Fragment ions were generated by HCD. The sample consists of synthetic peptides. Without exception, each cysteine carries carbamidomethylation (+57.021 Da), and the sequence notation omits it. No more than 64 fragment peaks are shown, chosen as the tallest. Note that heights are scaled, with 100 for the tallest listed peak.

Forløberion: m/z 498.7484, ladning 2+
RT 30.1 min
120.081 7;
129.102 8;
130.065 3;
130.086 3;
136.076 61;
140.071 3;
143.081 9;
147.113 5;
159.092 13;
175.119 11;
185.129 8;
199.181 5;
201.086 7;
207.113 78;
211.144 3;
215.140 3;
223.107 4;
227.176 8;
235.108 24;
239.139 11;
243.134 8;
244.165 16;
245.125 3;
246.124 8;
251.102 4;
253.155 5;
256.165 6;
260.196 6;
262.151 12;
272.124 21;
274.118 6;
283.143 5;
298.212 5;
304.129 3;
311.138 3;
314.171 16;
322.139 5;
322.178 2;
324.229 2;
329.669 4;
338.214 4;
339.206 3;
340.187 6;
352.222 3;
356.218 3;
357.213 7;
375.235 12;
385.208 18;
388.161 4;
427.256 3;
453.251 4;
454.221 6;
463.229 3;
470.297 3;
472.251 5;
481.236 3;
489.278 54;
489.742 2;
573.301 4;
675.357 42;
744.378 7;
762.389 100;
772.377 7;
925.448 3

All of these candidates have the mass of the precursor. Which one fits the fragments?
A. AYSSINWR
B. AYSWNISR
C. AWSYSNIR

B: AYSWNISR. The b and y ions that match come to 7 for A, 10 for B and 4 for C.

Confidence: 99%
What each peak is: 762.389 [y6], 207.113 [a2], 136.076 [Imm-Y], 489.278 [y4], 675.357 [y5], 235.108 [b2], 159.092 [Imm-W], 375.235 [y3], 262.151 [y2], 175.119 [y1], 246.124 [internal SW-CO], 744.378 [y6-H2O], 274.118 [internal SW], 454.221 [y7-H2O^2+], 472.251 [y4-NH3], 322.139 [b3], 329.669 [y5-NH3^2+], 251.102 [internal YS], 388.161 [internal SWN], 223.107 [internal YS-CO], 925.448 [y7], 245.125 [y2-NH3], 304.129 [b3-H2O], 463.229 [y7^2+], 489.742 [parent-H2O^2+]